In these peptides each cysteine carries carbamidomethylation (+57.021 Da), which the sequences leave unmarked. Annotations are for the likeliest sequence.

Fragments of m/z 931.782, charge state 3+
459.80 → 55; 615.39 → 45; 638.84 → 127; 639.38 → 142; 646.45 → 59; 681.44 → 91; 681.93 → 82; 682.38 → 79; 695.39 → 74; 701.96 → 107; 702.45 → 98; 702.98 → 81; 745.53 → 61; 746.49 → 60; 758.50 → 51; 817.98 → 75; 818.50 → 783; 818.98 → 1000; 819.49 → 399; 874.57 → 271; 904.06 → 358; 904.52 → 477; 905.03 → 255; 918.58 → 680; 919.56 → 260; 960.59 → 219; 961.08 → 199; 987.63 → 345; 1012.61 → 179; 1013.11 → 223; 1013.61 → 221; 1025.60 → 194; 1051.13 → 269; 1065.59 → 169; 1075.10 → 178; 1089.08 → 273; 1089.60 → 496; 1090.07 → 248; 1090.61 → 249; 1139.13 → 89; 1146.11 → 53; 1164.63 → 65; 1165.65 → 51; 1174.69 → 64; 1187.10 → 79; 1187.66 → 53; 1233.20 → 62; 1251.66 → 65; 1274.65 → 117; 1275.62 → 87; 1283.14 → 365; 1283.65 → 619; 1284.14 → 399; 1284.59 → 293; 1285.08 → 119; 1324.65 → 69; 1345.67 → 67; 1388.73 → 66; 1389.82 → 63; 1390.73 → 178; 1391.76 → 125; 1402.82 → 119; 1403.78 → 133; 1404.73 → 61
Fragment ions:
918.58,y8
459.80,y8²⁺
1065.59,y9
1164.63,y10
904.06,y16²⁺
960.59,y17²⁺
646.45,b7
745.53,b8
874.57,b9
987.63,b10
919.56,y8 M+1
1165.65,y10 M+1
Candidate: TTDVTGAVELPEGVEMVM(+15.99)PGDNIQFK (prob. 85%)
Chemical formula: C120H193N29O43S2 | Monoisotopic mass: 2792.3248 Da | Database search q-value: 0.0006 | From protein: Elongation factor Tu (tuf, A0A1E7YQP0) | Location: 337-362 | Taxon: Acidithiobacillus caldus | Residues the ladder does not order: T1-A7, P11-M16, P19-K26

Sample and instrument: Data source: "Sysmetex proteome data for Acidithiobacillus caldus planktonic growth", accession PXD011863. Source species: Acidithiobacillus caldus. Sample conditions: material: planktonic cells. Proteins were digested with trypsin. Note that the instrument was LTQ Orbitrap Elite. Low-resolution MS/MS; allow 0.5 m/z on fragment masses.